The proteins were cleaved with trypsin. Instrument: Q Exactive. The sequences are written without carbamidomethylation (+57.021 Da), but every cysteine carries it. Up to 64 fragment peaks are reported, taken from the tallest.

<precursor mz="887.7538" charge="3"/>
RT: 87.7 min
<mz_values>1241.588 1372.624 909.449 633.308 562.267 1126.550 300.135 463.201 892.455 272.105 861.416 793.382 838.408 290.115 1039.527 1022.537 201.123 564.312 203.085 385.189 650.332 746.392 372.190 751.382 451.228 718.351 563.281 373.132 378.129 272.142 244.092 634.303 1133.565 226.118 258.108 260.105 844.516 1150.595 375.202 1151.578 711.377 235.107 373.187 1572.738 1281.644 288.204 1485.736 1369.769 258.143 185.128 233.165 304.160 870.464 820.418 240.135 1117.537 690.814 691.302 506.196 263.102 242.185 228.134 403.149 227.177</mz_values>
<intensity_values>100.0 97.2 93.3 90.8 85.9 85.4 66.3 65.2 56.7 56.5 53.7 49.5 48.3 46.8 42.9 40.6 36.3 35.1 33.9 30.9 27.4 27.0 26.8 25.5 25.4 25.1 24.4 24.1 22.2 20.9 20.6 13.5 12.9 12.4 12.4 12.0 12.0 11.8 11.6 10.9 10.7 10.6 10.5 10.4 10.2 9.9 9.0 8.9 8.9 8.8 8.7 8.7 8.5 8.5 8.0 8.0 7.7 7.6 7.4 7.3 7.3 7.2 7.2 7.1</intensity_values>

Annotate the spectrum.
650.332 → y6
751.382 → y7
838.408 → y8
909.449 → y9
1022.537 → y10
1150.595 → y11
1281.644 → y12
300.135 → b2
463.201 → b3
562.267 → b4
633.308 → b5
746.392 → b6
861.416 → b7
258.143 → y2-H2O
820.418 → y8-H2O
1133.565 → y11-NH3
272.142 → a2
373.132 → int DQE
373.187 → int MQI
378.129 → int DFD

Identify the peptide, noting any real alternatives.
[Delta:H(2)C(2)]-LCYVALDFDQEMQIASTSSSLEK, highly likely